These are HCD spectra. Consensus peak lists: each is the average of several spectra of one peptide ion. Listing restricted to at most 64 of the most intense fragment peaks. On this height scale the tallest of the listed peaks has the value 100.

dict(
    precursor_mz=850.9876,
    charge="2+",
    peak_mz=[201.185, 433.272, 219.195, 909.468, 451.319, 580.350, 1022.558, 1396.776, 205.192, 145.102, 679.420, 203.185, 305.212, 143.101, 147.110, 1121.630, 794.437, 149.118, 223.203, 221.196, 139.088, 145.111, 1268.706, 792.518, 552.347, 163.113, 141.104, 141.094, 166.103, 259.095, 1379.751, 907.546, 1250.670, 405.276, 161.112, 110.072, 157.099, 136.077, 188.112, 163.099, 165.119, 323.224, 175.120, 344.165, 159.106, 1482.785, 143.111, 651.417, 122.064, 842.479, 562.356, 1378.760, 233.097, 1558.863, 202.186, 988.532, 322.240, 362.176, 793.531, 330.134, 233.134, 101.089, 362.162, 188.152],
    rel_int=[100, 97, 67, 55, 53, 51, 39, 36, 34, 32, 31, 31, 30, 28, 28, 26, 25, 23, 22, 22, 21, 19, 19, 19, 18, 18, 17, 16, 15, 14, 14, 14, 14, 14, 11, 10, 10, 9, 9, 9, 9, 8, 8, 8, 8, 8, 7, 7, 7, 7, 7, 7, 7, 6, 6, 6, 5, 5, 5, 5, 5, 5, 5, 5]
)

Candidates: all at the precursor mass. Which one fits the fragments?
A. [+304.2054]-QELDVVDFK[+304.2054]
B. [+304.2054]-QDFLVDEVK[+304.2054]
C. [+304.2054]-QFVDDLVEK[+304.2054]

[+304.2054]-QFVDDLVEK[+304.2054], candidate C. A count of matched b and y ions gives 5 for A, 8 for B and 12 for C.

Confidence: high
Peaks accounted for: b1 at 433.272; b5 at 909.468; y1 at 451.319; b2 at 580.350; b6 at 1022.558; b3 at 679.420; tag ion at 305.212; b7 at 1121.630; b4 at 794.437; y8 at 1268.706; y4 at 792.518; a2 at 552.347; y5 at 907.546; b8 at 1250.670; a1 at 405.276; a3 at 651.417; precursor-NH3++ at 842.479; y2-H2O at 562.356; internal FVD at 362.176; y4 iso1 at 793.531; internal VDD at 330.134